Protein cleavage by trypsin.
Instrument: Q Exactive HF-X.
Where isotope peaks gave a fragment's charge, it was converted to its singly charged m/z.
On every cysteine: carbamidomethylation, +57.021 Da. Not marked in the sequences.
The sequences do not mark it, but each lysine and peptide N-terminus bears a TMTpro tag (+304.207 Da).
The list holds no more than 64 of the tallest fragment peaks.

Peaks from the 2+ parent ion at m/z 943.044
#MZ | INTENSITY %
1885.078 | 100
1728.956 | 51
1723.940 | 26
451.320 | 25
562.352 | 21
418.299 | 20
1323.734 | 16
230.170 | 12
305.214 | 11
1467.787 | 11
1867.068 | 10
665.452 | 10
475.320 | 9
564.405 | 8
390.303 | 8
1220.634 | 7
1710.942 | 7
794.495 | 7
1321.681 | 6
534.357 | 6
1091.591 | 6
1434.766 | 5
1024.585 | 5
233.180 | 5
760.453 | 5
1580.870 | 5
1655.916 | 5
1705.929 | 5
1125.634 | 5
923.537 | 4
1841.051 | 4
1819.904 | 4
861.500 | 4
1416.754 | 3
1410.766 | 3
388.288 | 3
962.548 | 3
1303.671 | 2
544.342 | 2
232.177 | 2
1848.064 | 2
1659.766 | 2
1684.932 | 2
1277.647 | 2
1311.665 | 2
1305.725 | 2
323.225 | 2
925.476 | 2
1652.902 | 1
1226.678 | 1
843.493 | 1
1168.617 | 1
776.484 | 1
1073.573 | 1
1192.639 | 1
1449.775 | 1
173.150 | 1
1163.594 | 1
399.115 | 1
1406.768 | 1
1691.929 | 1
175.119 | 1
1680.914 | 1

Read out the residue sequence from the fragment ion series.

The precursor's neutral mass is 1884.073 Da, given m/z 943.044 and charge 2+.

Here is the y series, read from the C-terminus and starting from water plus a proton (19.018):
y1 451.320: +432.302 = K(+304.21)
y2 564.405: +113.085 = L/I
y3 665.452: +101.047 = T
y4 794.495: +129.043 = E
y5 923.537: +129.042 = E
y6 1024.585: +101.048 = T
y7 1125.634: +101.049 = T
y8 1226.678: +101.044 = T
y9 1323.734: +97.056 = P
y10 1410.766: +87.032 = S
y11 1467.787: +57.021 = G
Interval from the last y ion to the full peptide (MH+): 417.29 = L/I with the terminal +304.21

b ladder as read from the N-terminus, with a proton (1.007) as the base:
b1 418.299: +417.292 = L/I with the terminal +304.21
b2 475.320: +57.021 = G
b3 562.352: +87.032 = S
b5 760.453: +198.101 = a gap consistent with P + T
b6 861.500: +101.047 = T
b7 962.548: +101.048 = T
b8 1091.591: +129.043 = E
b9 1220.634: +129.043 = E
b10 1321.681: +101.047 = T
b11 1434.766: +113.085 = L/I
Beyond the last b ion, up to the whole peptide (MH+, less water): 432.30 = K(+304.21)

For the matched peptide, LGSPTTTEETLK, the calculated mass is 1884.070 Da. These steps cannot tell L from I.

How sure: 99%
Matched peaks: 305.214 (cleaved tag), 390.303 (a_1+), 418.299 (b_1+), 451.320 (y_1+), 475.320 (b_2+), 534.357 (a_3+), 544.342 (b_3-H2O+), 562.352 (b_3+), 564.405 (y_2+), 665.452 (y_3+), 760.453 (b_5+), 776.484 (y_4-H2O+), 794.495 (y_4+), 843.493 (b_6-H2O+), 861.500 (b_6+), 923.537 (y_5+), 962.548 (b_7+), 1024.585 (y_6+), 1073.573 (b_8-H2O+), 1091.591 (b_8+), 1125.634 (y_7+), 1192.639 (a_9+), 1220.634 (b_9+), 1226.678 (y_8+), 1303.671 (b_10-H2O+), 1305.725 (y_9-H2O+), 1321.681 (b_10+), 1323.734 (y_9+), 1406.768 (a_11+), 1410.766 (y_10+), 1416.754 (b_11-H2O+), 1434.766 (b_11+), 1449.775 (y_11-H2O+), 1467.787 (y_11+), 1885.078 (precursor+)